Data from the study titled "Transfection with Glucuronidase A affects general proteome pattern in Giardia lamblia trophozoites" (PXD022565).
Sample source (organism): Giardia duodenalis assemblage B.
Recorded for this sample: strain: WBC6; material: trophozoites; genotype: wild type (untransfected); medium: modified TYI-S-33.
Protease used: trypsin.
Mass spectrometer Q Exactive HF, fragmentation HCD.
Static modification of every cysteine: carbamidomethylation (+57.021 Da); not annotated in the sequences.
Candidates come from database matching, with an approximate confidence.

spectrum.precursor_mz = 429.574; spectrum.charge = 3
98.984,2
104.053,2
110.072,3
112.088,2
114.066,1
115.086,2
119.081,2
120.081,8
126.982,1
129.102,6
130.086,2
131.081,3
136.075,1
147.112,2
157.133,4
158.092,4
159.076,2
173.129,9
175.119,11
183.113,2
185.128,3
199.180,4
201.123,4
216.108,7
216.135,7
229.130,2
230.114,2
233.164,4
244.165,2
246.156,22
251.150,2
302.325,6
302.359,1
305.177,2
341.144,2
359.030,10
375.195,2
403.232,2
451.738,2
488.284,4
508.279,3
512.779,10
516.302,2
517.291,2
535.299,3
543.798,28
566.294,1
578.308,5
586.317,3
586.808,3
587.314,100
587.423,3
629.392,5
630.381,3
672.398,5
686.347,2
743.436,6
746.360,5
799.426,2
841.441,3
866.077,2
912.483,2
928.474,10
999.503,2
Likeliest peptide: ISALREELEAR (firm)
PTMs: none; Chemical formula: C54H95N17O19; Bonds covered: 9 of 10; Neutral mass: 1285.700 Da; Order not shown by the fragments: none
Ions assigned:
m/z 175.12: y1 +R
m/z 246.16: y2 +A
m/z 375.20: y3 +E
m/z 488.28: y4 +L
m/z 746.36: y6 +EE
m/z 451.74: y7^2+ +R
m/z 508.28: y8^2+ +L
m/z 543.80: y9^2+ +A
m/z 587.31: y10^2+ +S
m/z 201.12: b2 +IS
m/z 799.43: b7
m/z 158.09: y1-NH3
m/z 229.13: y2-NH3
m/z 578.31: y10-H2O^2+
m/z 183.11: b2-H2O
m/z 173.13: a2
m/z 244.17: a3
m/z 131.08: internal-SA-CO
m/z 157.13: internal-AL-CO
m/z 159.08: internal-SA
m/z 185.13: internal-AL
m/z 112.09: Imm-R-NH3